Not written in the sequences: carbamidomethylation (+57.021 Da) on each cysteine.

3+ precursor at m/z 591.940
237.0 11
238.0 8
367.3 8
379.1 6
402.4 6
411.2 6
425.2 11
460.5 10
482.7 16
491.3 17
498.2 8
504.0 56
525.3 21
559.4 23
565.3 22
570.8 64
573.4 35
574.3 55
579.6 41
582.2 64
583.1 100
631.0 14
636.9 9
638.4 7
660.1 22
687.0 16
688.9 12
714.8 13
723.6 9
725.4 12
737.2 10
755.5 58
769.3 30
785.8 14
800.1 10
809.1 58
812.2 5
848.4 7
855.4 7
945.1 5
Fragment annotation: 237.0 a2, 367.3 y3, 402.4 b3, 425.2 b6^2, 460.5 b7^2, 504.0 y13^3, 525.3 y5 or b8^2, 638.4 y6, 687.0 y12^2, 725.4 y7, 755.5 y13^2, 769.3 b13^2, 812.2 b14^2
Match: TYHM(ox)YHAESISAESK(+4) (almost certain, 99%)
Elemental formula: C76H108[2H]4N20O27S
Theoretical neutral mass: 1772.7978 Da
Share of listed intensity explained: 27%
Bond coverage: 9 of 14
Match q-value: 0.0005

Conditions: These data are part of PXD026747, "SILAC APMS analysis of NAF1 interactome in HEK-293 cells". The sample derives from Homo sapiens. The digestion used trypsin. Instrument for these spectra: LTQ Orbitrap Elite. Fragments were measured at unit resolution, so match them within 0.5 m/z.